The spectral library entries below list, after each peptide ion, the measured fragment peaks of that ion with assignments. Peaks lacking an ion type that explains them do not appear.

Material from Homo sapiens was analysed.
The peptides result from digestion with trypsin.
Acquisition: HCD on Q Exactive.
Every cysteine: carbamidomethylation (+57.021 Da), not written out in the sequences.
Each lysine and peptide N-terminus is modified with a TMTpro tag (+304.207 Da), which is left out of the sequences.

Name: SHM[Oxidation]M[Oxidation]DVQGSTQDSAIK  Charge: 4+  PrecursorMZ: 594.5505
101.07 13 imm(Q)
110.07 12 imm(H)
230.11 6 TQ internal
244.09 6 QD internal
265.16 6 b2++
305.21 10 intact tag
338.67 7 b3++
392.25 6 b1
412.19 8 b4++
451.32 100 y1
469.71 42 b5++
501.31 5 a2
519.24 25 b6++
529.30 12 b2
564.40 47 y2
583.27 20 b7++
611.78 12 b8++
635.44 10 y3
646.29 12 b9-H2O++
874.40 7 b5-CH4SO
Estimated confidence: confident

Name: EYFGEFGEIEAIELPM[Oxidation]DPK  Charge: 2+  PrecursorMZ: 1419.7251
120.08 3 imm(F)
305.21 9 intact tag
334.14 3 FGE internal
360.12 3 PM[Oxidation]D internal
406.26 4 a1
434.26 22 b1
451.32 9 y1
548.37 100 y2
569.33 4 a2
597.32 12 b2
663.40 6 y3
716.40 5 a3
744.39 10 b3
801.41 7 b4
843.49 20 y5-CH4SO
902.46 4 a5
907.49 12 y5
930.45 17 b5
956.57 3 y6-CH4SO
1049.53 3 a6
1077.52 8 b6
1134.54 5 b7
1235.59 3 a8
1263.59 16 b8
1376.67 6 b9
1505.71 8 b10
1576.75 6 b11
1689.84 3 b12
1818.88 4 b13
Estimated confidence: confident

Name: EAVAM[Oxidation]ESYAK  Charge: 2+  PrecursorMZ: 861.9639
305.21 35 intact tag
406.26 26 a1
434.26 98 b1
451.32 73 y1
477.30 17 a2
505.29 100 b2
522.36 54 y2
576.37 51 a3
604.36 92 b3
675.40 65 b4
685.42 28 y3
758.44 22 b5-CH4SO
772.45 33 y4
829.96 46 precursor-CH4SO++
887.48 26 b6-CH4SO
901.50 18 y5
951.48 7 b6
974.51 21 b7-CH4SO
984.53 23 y6-CH4SO
1038.50 7 b7
1055.57 34 y7-CH4SO
1119.56 17 y7
1137.57 9 b8-CH4SO
1154.64 10 y8-CH4SO
1208.61 12 b9-CH4SO
1225.67 12 y9-CH4SO
Estimated confidence: confident